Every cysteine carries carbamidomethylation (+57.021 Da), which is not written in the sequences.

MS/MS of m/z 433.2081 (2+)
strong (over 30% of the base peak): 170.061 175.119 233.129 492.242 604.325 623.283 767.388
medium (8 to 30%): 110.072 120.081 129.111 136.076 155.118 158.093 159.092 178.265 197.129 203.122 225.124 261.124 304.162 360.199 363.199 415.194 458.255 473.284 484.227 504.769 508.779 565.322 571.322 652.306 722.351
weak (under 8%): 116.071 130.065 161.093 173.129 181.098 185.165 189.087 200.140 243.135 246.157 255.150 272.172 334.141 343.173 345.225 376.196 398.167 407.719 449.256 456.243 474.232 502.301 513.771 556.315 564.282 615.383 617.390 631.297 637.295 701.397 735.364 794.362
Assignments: y1 (175.119), y3 (363.199), y4 (492.242), y5 (623.283), y6 (722.351), b2 (243.135), y1-NH3 (158.093), y4-H2O (474.232), b2-H2O (225.124), a1 (116.071)
What it could be:
  (ac)-TVMESTR, 0.99
Share of listed intensity explained: 29% | Neutral mass: 864.402 Da | Residues the ladder does not order: S5-T6

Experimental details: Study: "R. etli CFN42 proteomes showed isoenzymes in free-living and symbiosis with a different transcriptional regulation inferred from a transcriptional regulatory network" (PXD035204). The specimen is from Rhizobium etli CFN 42. Conditions of this sample: strain: CFN42; material: free-living cells; setting: free-living culture; time: 6 h growth; medium: minimal medium with ammonium chloride and succinate. The sample was digested using trypsin. The spectra come from LTQ, and fragmentation was by HCD.